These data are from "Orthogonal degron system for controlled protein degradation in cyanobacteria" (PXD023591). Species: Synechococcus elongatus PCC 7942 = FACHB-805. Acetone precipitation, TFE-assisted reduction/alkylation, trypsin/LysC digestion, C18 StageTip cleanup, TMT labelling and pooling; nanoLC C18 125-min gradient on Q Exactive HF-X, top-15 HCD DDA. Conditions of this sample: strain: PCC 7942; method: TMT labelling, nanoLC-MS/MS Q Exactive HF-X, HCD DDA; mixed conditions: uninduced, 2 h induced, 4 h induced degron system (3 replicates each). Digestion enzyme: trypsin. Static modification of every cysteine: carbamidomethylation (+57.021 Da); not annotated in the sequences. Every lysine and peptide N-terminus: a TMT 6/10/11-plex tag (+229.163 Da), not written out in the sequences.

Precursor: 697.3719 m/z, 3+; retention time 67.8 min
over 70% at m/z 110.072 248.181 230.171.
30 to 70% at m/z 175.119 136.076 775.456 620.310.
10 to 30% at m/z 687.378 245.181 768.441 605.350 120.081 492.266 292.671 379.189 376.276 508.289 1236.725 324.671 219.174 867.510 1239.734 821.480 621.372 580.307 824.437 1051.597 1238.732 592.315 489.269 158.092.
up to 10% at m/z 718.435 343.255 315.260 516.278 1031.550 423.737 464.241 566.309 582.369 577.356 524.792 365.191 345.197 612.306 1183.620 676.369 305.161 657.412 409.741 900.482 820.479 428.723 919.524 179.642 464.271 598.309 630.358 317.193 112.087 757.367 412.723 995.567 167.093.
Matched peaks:
mz,ion
112.087,imm(R-NH3)
120.081,imm(F)
136.076,imm(Y)
158.092,y1-NH3
175.119,y1
230.171,whole tag
305.161,y2-NH3
324.671,b3++
508.289,y4
516.278,b2-NH3
612.306,b8++
621.372,y5
768.441,y6
867.510,y7
995.567,y8
1031.550,b7-CH4SO
Best match: RM(+15.99)DVYANQVFISVFR, probability 0.99
Elemental formula: C92[13C]4H149N24[15N]O25S | Calculated monoisotopic mass: 2089.0982 Da | Bonds covered: 7 of 14 | Protein's organism: Synechococcus elongatus | Observed mass: 2089.094 Da